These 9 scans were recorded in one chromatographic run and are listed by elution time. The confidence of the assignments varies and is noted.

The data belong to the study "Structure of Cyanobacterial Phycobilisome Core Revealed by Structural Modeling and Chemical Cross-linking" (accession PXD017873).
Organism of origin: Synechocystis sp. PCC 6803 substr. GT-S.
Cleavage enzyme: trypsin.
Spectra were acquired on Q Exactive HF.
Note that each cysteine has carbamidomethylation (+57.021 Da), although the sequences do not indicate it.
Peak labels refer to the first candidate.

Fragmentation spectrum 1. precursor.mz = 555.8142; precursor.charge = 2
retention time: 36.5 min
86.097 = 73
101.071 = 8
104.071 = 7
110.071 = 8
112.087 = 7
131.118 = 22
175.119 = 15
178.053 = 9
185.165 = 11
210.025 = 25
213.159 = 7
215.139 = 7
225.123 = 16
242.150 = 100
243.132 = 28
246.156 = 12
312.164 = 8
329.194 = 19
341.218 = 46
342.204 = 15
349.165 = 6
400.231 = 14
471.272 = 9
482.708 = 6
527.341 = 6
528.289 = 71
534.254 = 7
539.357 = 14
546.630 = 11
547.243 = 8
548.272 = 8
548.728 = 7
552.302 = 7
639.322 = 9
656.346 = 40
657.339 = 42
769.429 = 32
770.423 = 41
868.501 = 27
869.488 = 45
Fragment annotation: y1 = 175.119, y3 = 329.194, y4 = 400.231, y5 = 471.272, y6 = 528.289, y7 = 657.339, y8 = 770.423, y9 = 869.488, b2 = 242.150, b3 = 341.218, y3-17 = 312.164, b2-17 = 225.123, VI-28 internal = 185.165, VI internal = 213.159, IQ(deam)-28 internal = 215.139, IQ(deam) internal = 243.132, VIQ(deam) internal = 342.204, L/I immonium = 86.097, Q immonium = 101.071, R-17 immonium = 112.087
First choice: LQVIQ(deam)GAAPGR
How sure: 95%
Runners-up: none
Share of listed intensity explained: 68%; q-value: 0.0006; Organism: Synechocystis sp.

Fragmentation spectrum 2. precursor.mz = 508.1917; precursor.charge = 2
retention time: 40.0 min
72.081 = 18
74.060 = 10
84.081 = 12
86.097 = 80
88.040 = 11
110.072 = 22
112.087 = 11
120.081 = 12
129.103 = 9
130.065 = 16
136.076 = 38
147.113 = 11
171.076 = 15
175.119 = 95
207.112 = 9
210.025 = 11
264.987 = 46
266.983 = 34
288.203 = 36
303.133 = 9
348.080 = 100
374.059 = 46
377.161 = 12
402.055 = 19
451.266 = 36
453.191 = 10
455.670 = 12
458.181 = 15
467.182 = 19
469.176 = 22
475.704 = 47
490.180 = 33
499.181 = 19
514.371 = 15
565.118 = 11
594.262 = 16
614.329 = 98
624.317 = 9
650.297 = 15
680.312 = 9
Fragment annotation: y1 = 175.119, y2 = 288.203, y3 = 451.266, y4 = 614.329, b3 = 402.055, b4 = 565.118, a3 = 374.059, L/I immonium = 86.097, D immonium = 88.040, R-17 immonium = 112.087, Y immonium = 136.076
First choice: DM(ox)DYYLR with an aluminium ion in place of three protons (+23.958 Da); the site is not settled
How sure: 90%
Runners-up: none

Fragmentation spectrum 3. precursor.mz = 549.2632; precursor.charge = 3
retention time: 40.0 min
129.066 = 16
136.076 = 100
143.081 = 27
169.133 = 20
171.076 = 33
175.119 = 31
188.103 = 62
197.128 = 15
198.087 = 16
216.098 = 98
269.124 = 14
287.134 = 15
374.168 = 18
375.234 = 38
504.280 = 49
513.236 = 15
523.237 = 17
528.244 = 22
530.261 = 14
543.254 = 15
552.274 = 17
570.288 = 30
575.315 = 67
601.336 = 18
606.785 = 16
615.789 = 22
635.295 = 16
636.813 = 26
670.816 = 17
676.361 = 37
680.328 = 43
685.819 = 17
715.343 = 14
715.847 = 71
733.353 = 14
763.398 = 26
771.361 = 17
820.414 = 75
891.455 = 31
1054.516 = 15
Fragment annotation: none
First choice: no peptide assigned

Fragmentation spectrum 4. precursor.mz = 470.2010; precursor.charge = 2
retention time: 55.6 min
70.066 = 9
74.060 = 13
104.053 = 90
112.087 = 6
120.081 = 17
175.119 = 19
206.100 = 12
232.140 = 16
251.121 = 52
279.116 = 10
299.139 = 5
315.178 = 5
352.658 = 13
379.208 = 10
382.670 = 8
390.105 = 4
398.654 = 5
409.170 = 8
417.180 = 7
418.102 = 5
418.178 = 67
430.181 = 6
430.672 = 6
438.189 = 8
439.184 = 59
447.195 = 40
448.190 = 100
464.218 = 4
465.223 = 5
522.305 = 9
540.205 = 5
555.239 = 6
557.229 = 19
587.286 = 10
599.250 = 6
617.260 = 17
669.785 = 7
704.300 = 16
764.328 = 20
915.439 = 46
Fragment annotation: none
First choice: no confident match

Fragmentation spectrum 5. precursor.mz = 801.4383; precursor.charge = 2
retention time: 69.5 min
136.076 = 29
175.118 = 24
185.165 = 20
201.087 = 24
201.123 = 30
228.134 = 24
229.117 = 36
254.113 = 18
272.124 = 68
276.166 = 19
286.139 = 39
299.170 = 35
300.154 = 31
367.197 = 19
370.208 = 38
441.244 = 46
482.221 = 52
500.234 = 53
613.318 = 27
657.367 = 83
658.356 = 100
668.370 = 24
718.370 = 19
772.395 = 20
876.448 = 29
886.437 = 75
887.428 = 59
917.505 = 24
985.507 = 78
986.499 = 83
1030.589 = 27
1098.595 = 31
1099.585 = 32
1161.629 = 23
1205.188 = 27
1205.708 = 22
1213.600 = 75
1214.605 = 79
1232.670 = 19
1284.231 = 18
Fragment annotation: y9 = 917.505, y10 = 1030.589, y11 = 1161.629, y12 = 1232.670, b2 = 228.134, b3 = 299.170, b4 = 370.208, b5 = 441.244
First choice: (carb)-IAAAAMINANSATIVK
How sure: 40%
Runners-up: none

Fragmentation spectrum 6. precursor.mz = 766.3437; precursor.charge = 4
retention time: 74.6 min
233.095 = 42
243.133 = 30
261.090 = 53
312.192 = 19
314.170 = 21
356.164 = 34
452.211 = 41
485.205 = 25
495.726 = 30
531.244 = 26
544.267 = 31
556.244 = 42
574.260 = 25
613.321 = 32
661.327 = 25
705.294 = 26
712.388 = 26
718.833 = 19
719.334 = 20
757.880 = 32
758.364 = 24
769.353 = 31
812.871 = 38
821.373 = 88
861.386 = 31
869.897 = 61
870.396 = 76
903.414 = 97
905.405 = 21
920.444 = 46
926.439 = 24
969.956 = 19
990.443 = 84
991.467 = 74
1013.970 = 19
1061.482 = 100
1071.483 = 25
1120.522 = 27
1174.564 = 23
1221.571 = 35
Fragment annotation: y4 = 544.267, y7 = 903.414, y7^2+ = 452.211, y8 = 990.443, y8^2+ = 495.726, y9 = 1061.482, y9^2+ = 531.244, y10 = 1174.564, y11^2+ = 661.327, y12^2+ = 718.833, y13^2+ = 769.353, y14^2+ = 812.871, y15^2+ = 869.897, y16^2+ = 926.439, y17^2+ = 969.956, b2 = 261.090, b5 = 574.260, y15-17^2+ = 861.386, b3-18 = 356.164, b4-18 = 485.205, b5-18 = 556.244, a2 = 233.095, IE internal = 243.133, IEA internal = 314.170, y12^2+ isotope = 719.334, y15^2+ isotope = 870.396
First choice: EMIEAM(ox)AEDSSLNSTDFIASPFDHMTR isolated at M+1
How sure: 90%
Runners-up: none
Share of listed intensity explained: 68%; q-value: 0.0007; Organism: Synechocystis sp.

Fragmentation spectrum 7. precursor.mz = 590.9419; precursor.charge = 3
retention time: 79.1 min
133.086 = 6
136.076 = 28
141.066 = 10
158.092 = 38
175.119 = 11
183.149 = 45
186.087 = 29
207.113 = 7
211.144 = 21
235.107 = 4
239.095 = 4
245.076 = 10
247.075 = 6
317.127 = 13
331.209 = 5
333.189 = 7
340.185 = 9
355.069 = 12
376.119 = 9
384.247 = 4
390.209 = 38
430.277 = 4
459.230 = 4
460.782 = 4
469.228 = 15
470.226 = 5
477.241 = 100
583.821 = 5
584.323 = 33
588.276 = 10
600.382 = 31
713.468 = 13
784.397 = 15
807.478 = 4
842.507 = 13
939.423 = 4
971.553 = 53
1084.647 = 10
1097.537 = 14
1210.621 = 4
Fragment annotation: y1 = 175.119, y3 = 333.189, y4 = 390.209, y5 = 477.241, y6 = 588.276, y10 = 1097.537, y11 = 1210.621, b2 = 186.087, b3 = 317.127, y5-18 = 459.230, a2 = 158.092, AY-28 internal = 207.113, AY internal = 235.107, DE internal = 245.076, MD internal = 247.075, MDE internal = 376.119, Y immonium = 136.076
First choice: NAMDELKAYFE(-h2o)SGSAR
How sure: 80%
Runners-up: none

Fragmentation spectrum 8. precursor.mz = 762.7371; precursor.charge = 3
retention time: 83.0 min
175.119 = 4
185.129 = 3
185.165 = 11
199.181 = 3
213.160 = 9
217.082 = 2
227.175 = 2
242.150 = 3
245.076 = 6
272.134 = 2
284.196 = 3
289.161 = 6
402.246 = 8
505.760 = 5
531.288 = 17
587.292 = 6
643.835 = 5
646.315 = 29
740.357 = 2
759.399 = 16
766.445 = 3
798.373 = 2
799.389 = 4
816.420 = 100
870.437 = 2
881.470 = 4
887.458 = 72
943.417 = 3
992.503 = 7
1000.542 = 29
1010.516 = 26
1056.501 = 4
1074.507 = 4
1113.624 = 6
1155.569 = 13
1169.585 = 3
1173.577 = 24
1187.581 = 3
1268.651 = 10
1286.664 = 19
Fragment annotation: y1 = 175.119, y2 = 289.161, y3 = 402.246, y4 = 531.288, y5 = 646.315, y6 = 759.399, y7 = 816.420, y8 = 887.458, y9 = 1000.542, y10 = 1113.624, b2 = 213.160, b3 = 284.196, b9 = 766.445, b10 = 881.470, b11 = 1010.516, b12 = 1173.577, b13 = 1286.664, y2-17 = 272.134, y7-17 = 799.389, y8-17 = 870.437, b11-18 = 992.503, b12-18 = 1155.569, b13-18 = 1268.651, a2 = 185.165, IA internal = 185.129, LI-28 internal = 199.181, DE-28 internal = 217.082, LI internal = 227.175, IAG internal = 242.150, DE internal = 245.076
First choice: LVAGGTGPLDEYLIAGIDEINR
How sure: 99%
Runners-up: none
Share of listed intensity explained: 92%; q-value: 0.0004; Organism: Synechocystis sp.

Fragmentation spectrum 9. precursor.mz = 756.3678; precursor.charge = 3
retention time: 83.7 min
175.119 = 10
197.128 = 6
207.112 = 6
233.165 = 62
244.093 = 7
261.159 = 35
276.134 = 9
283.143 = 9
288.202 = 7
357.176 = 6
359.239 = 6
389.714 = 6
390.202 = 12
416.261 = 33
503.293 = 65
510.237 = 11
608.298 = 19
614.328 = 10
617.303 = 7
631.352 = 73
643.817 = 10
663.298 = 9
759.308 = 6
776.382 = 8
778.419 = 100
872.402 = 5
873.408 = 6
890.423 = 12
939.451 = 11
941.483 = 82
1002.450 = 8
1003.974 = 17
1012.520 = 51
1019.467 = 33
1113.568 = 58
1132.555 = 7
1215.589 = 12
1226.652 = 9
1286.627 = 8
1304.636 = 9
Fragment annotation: y1 = 175.119, y2 = 288.202, y3 = 359.239, y4 = 416.261, y5 = 503.293, y6 = 631.352, y7 = 778.419, y7^2+ = 389.714, y8 = 941.483, y9 = 1012.520, y10 = 1113.568, y11 = 1226.652, y17^2+ = 939.451, y18^2+ = 1003.974, b2 = 261.159, b3 = 390.202, b6 = 663.298, b7 = 776.382, b8 = 890.423, y6-17 = 614.328, a2 = 233.165, FQ internal = 276.134, ELN internal = 357.176, AYFQ internal = 510.237
First choice: FLEGSELNELTAYFQSGALR, carrying a sodium ion in place of a proton (+21.982 Da) at an undetermined site
How sure: 90%
Runners-up: none
Organism: Synechocystis sp.